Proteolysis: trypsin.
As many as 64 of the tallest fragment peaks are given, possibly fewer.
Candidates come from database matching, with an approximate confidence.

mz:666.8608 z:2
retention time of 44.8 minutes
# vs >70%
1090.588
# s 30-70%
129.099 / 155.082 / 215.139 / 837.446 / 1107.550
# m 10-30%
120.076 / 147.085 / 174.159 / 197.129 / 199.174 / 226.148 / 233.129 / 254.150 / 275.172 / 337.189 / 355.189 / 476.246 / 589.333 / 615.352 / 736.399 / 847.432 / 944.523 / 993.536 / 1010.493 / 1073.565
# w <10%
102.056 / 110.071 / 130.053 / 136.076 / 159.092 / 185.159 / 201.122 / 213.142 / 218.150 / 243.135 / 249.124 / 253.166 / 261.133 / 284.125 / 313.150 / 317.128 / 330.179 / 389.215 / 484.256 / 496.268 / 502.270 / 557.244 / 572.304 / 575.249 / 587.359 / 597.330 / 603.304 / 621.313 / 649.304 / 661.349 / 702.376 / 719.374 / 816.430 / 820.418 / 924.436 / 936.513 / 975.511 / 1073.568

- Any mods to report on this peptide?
  None.

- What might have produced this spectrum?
  ELPGVTFLSNKQ
Assignment confidence: 99%

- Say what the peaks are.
  275.172 y2
389.215 y3
476.246 y4
589.333 y5
736.399 y6
837.446 y7
936.513 y8
993.536 y9
1090.588 y10
243.135 b2
597.330 b6
944.523 b9
572.304 y5-NH3
719.374 y6-NH3
820.418 y7-NH3
1073.565 y10-NH3
102.056 a1
215.139 a2
155.082 int. PG
201.122 int. VT
249.124 int. TF
254.150 int. PGV
330.179 int. SNK
502.270 int. PGVTF
615.352 int. PGVTFL
Likely co-fragmented peptide: LLPYWQDSIAK [z=2] - y2 218.150, y6 661.349, y7 847.432, y8 1010.493, y9 1107.550